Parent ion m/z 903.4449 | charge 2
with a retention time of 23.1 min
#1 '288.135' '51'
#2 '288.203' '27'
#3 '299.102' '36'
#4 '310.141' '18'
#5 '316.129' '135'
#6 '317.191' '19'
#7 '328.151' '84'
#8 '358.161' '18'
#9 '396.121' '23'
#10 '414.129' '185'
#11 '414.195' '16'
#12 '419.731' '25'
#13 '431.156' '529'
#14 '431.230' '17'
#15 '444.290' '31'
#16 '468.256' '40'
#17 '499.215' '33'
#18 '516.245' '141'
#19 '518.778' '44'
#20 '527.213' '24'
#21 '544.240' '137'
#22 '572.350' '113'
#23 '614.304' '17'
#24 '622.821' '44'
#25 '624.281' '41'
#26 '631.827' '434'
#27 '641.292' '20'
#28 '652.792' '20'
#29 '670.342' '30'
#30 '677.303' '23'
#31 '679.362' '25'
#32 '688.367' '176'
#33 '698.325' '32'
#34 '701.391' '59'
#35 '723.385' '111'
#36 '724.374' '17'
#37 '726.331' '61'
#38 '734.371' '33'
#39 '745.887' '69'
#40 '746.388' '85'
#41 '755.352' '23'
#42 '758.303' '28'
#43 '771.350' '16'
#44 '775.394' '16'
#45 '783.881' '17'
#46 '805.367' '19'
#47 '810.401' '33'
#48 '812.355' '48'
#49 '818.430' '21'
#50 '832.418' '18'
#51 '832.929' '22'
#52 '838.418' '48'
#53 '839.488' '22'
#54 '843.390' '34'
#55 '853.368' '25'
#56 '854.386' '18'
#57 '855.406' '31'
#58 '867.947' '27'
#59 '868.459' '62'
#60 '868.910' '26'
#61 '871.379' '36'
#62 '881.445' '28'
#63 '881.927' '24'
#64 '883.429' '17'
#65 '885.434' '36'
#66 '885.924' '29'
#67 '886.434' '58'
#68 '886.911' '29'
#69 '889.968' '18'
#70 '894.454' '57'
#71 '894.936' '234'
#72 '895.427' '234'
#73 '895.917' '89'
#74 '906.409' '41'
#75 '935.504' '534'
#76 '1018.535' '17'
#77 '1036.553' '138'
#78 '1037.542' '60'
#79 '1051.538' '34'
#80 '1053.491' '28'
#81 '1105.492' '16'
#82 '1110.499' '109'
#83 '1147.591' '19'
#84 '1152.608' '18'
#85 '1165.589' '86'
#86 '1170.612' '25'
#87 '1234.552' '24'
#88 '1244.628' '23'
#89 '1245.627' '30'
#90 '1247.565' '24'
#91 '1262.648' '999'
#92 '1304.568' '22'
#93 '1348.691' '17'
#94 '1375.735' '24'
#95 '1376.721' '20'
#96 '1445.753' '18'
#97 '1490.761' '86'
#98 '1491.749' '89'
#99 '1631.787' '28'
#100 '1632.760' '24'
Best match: WEDLPETPHEGAGVLR (99%)
Error: +0.5 ppm; Matched intensity: 67%; Bonds covered: 13 of 15; Protein match: Non-ribosomal peptide synthase (MXAN_4598, Q1D3K7); Location: 352-367; Organism: Myxococcus xanthus; Measured neutral mass: 1804.875 Da; Stretches of unproven order: G11-A12, G13-V14
Interpreted peaks:
* 288.203 = y2
* 444.290 = y4
* 572.350 = y6
* 701.391 = y7
* 419.731 = y8++
* 935.504 = y9
* 468.256 = y9++
* 1036.553 = y10
* 518.778 = y10++
* 1165.589 = y11
* 1262.648 = y12
* 631.827 = y12++
* 1375.735 = y13
* 688.367 = y13++
* 1490.761 = y14
* 745.887 = y14++
* 810.401 = y15++
* 316.129 = b2
* 431.156 = b3
* 544.240 = b4
* 641.292 = b5
* 871.379 = b7
* 1105.492 = b9
* 1234.552 = b10
* 1631.787 = b15
* 1018.535 = y10-H2O
* 1147.591 = y11-H2O
* 1244.628 = y12-H2O
* 1245.627 = y12-NH3
* 622.821 = y12-H2O++
* 679.362 = y13-H2O++
* 853.368 = b7-H2O
* 288.135 = a2
* 516.245 = a4
* 843.390 = a7
* 894.936 = precursor-NH3++
* 310.141 = internal PET-H2O
* 328.151 = internal PET
* 358.161 = internal EDL
* 746.388 = y14++ isotope

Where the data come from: The sample is from Myxococcus xanthus DK 1622. Sample conditions: strain: DK1622 background; material: cells. Digestion: trypsin. The measurements used Orbitrap Exploris 480 as the mass spectrometer and HCD for fragmentation.